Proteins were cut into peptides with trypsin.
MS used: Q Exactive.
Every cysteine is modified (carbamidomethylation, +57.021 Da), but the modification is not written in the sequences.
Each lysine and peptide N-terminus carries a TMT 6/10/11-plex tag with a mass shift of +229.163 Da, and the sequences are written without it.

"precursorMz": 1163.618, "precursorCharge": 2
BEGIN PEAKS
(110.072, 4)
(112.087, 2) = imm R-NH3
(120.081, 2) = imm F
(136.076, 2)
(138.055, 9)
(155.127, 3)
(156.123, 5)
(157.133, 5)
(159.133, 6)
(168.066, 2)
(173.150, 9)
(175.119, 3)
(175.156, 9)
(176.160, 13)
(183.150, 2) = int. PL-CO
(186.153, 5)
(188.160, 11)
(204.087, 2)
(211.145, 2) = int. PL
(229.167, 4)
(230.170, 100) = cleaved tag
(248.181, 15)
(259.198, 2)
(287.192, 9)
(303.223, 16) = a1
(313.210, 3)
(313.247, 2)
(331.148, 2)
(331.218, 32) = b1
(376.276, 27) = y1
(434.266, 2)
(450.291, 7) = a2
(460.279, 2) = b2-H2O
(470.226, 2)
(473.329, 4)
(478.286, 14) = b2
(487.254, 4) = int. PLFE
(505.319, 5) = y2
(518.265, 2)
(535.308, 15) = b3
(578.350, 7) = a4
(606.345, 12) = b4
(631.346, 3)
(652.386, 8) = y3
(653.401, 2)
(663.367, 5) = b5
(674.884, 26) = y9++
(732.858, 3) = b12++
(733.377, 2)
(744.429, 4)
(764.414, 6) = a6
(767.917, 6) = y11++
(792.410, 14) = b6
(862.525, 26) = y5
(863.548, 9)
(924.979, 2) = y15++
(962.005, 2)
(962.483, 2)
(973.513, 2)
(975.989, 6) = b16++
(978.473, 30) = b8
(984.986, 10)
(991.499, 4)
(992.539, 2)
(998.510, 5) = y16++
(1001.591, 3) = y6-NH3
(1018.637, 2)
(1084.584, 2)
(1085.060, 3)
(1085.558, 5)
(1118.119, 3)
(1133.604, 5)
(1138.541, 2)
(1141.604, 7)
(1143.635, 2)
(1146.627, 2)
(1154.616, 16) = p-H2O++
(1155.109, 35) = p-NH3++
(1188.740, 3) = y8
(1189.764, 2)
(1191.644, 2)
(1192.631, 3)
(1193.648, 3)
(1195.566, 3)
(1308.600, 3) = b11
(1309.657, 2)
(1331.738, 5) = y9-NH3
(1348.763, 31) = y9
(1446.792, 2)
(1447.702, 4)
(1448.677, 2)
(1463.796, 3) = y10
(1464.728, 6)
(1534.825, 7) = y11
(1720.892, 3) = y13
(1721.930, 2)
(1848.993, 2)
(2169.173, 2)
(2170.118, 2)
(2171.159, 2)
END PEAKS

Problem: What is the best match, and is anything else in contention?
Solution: TFGAGEADCGLRPLFEK - 99%

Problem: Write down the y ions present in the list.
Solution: y1, y2, y3, y5, y8, y9, y10, y11, y13, y15 and y16.

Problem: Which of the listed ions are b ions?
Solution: b1, b2, b3, b4, b5, b6, b8, b11, b12 and b16.

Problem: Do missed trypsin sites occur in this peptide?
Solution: None present.